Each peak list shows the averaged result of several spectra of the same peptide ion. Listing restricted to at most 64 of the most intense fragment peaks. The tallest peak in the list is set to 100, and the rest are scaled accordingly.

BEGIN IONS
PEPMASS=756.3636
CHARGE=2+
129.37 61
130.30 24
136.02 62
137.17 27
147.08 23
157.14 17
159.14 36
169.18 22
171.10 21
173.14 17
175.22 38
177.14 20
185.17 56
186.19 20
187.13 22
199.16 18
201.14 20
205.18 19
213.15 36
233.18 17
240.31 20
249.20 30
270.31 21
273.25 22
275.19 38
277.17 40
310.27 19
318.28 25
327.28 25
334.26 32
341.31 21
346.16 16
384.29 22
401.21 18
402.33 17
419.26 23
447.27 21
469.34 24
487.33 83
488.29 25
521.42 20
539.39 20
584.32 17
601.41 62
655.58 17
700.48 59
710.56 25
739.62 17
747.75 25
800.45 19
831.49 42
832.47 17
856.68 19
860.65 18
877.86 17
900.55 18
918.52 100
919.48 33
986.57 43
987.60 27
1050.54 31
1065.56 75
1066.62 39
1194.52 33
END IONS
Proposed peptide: LGFEFSMVNPDGAK
Estimated confidence: 0.99
Modifications: none
Theoretical neutral mass: 1510.7126 Da
Backbone bonds with an ion: 10 of 13
Residues whose order the peaks leave open: L1-G2, P10-D11, G12-A13
Marked peaks: 147.08 y1 | 275.19 y3 | 487.33 y5 | 601.41 y6 | 700.48 y7 | 831.49 y8 | 918.52 y9 | 1065.56 y10 | 1194.52 y11 | 171.10 b2 | 318.28 b3 | 447.27 b4 | 201.14 y2-17 | 469.34 y5-18 | 584.32 y6-17 | 419.26 a4 | 488.29 y5+i | 832.47 y8+i | 919.48 y9+i | 1066.62 y10+i

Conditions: Organism of origin: Zea mays. Fragmentation was done with HCD. Fragment m/z values are accurate only to about 0.5.